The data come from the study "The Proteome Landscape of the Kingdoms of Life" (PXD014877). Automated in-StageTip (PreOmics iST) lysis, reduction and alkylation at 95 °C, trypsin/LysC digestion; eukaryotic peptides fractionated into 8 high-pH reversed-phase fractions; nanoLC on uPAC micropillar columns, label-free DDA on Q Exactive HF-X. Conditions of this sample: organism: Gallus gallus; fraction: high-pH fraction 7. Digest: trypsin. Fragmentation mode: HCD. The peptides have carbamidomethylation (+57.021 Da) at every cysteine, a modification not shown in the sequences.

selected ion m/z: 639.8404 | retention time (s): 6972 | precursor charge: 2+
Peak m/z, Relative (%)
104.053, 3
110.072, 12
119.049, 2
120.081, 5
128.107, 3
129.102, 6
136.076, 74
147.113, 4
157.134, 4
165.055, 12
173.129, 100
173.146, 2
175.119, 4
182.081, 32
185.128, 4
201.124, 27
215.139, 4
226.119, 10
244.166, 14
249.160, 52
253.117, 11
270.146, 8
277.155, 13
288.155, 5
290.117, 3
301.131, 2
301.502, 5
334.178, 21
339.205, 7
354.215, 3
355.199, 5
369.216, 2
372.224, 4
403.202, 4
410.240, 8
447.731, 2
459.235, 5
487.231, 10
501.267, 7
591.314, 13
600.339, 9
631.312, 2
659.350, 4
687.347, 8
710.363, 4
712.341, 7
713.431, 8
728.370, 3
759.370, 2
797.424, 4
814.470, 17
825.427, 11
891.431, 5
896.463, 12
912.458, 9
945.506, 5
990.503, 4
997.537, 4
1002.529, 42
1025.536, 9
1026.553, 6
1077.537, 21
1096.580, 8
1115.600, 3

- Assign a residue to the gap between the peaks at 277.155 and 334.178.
  The observed gap, 57.023, agrees with the residue mass of glycine (G), 57.021.

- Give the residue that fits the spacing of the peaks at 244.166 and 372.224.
  A residue mass of 128.059, that of glutamine (Q), matches the observed gap of 128.058.

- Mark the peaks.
  147.113 [y1+], 244.166 [y2+], 372.224 [y3+], 501.267 [y4+], 600.339 [y5+], 814.470 [y7+], 945.506 [y8+], 1002.529 [y9+], 1115.600 [y10+], 277.155 [b2+], 334.178 [b3+], 129.102 [y1-H2O+], 354.215 [y3-H2O+], 355.199 [y3-NH3+], 249.160 [a2+], 290.117 [int(GMT)], 403.202 [int(LGMT)], 104.053 [imm. M], 136.076 [imm. Y]

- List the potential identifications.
  YLGMTLVEQPK
How sure: 99%